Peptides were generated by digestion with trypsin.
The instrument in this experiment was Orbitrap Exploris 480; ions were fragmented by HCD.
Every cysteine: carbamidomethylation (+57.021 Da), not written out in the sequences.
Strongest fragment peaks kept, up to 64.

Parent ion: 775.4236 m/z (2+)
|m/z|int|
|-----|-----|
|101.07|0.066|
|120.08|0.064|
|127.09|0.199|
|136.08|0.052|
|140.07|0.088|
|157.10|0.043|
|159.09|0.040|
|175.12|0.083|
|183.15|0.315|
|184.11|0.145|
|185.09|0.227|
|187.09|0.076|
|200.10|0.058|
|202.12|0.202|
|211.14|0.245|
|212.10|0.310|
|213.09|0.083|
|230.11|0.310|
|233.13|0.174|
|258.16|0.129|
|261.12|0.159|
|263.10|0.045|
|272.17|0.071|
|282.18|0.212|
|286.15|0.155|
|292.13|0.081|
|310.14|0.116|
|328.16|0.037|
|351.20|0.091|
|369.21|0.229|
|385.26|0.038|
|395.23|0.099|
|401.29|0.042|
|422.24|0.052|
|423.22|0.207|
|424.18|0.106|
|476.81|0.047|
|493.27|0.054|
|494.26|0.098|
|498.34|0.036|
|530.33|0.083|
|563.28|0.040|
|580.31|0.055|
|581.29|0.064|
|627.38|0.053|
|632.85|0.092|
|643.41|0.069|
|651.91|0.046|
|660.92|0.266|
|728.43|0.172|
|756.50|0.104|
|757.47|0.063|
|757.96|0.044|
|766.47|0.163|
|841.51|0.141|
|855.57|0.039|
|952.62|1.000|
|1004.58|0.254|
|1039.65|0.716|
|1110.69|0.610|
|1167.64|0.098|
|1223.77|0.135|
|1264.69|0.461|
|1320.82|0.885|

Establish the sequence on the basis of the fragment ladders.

Converting the precursor at m/z 775.4236 (2+) to neutral mass gives 1548.833 Da.

In the y series, reading runs from the C-terminus and begins at water plus a proton (19.018):
y1 175.12: +156.10 = R
y2 272.17: +97.05 = P
y3 385.26: +113.09 = L/I
y4 498.34: +113.08 = L/I
y5 627.38: +129.04 = E
y6 728.43: +101.05 = T
y7 841.51: +113.08 = L/I
y8 1004.58: +163.07 = Y
y9 1167.64: +163.06 = Y
y10 1264.69: +97.05 = P
Intact peptide (MH+) less the final y ion: 285.15 = tentatively E + R, or V + W, order unknown

Sequence with mass gaps: <gap 285.15>PYYLTELLPR. Leu and Ile weigh the same, so both are written L.

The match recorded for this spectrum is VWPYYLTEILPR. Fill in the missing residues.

VW accounts for the 285.15 gap (calc. 285.148).
Total: 1548.834 Da calculated, 1548.833 Da from the precursor.

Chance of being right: 99%
Marked peaks:
mz,ion
175.12,y1+
272.17,y2+
385.26,y3+
498.34,y4+
627.38,y5+
728.43,y6+
841.51,y7+
1004.58,y8+
1167.64,y9+
1264.69,y10+
632.85,y10++
286.15,b2+
258.16,a2+
136.08,immonium Y
159.09,immonium W
Likely interfering peptide: QTPLASPVLIELLR, charge 2, m/z 775.47; its peaks: b2+ 230.11, y3+ 401.29, y4+ 530.33, y6+ 756.50, y7+ 855.57, y8+ 952.62, y9+ 1039.65, y10+ 1110.69, y11+ 1223.77, y12+ 1320.82